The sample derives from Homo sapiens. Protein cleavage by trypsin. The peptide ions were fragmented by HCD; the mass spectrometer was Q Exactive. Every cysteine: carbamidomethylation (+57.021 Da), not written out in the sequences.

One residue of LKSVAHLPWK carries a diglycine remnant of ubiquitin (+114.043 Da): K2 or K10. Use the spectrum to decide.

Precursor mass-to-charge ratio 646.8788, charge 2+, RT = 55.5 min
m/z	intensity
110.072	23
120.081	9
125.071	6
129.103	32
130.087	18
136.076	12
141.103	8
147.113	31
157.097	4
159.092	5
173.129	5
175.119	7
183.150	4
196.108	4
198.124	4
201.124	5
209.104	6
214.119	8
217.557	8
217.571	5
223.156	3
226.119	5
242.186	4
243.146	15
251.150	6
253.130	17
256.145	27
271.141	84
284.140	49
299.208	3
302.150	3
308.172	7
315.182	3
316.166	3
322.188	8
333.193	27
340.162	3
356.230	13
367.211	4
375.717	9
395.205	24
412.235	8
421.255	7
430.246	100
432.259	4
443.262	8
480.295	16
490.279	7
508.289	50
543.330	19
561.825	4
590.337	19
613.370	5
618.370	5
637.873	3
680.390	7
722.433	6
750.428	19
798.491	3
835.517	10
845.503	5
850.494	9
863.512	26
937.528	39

The position is K2, as in LK(gg)SVAHLPWK. The signal assigned to y1 at 147.113, y3 at 430.246 and y8 at 937.528 is compatible with K2 and not with K10.

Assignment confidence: high, 99%
Marked peaks: imm(H) = 110.072; y1-H2O = 129.103; y1-NH3 = 130.087; y1 = 147.113; imm(W) = 159.092; int(AH) = 209.104; int(HL-CO) = 223.156; int(HL) = 251.150; int(PW-CO) = 256.145; int(PW) = 284.140; int(VAH) = 308.172; y2-H2O = 315.182; y2-NH3 = 316.166; int(AHL) = 322.188; y2 = 333.193; b2 = 356.230; b6++ = 375.717; int(SVAH) = 395.205; y3-H2O = 412.235; int(VAHL) = 421.255; y3 = 430.246; b7++ = 432.259; b3 = 443.262; y4 = 543.330; y9++ = 590.337; b5 = 613.370; p-H2O++ = 637.873; y5 = 680.390; a6 = 722.433; b6 = 750.428; a7 = 835.517; b7-H2O = 845.503; y7 = 850.494; b7 = 863.512; y8 = 937.528